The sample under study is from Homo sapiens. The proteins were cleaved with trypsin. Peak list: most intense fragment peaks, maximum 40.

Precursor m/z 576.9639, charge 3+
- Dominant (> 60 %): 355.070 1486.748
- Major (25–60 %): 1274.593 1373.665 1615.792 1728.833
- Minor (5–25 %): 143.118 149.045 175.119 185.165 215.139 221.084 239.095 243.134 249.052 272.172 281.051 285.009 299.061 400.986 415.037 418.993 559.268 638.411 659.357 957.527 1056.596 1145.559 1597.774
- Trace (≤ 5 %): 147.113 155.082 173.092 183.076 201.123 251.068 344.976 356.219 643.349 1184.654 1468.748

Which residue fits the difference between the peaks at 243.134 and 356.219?
Taking the difference yields 113.085, in agreement with leucine or isoleucine (L/I), residue mass 113.084.

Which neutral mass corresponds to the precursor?
The neutral mass is 1727.870 Da, from (m/z − 1.00728) × 3.

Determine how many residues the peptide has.
It has 14 residues.

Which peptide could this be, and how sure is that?
IQ(+0.98)LVEEELDRAQER
Assignment confidence: highly likely, 95%

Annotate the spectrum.
175.119 is y_1+, 215.139 is a_2+, 243.134 is b_2+, 356.219 is b_3+, 659.357 is y_5+, 1145.559 is y_9+, 1274.593 is y_10+, 1373.665 is y_11+, 1468.748 is y_12-H2O+, 1486.748 is y_12+, 1597.774 is y_13-H2O+, 1615.792 is y_13+

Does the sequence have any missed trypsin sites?
After R10; 1 in total.

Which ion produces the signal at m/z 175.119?
The ion y_1+ accounts for m/z 175.119: the last residue (R), charge 1+.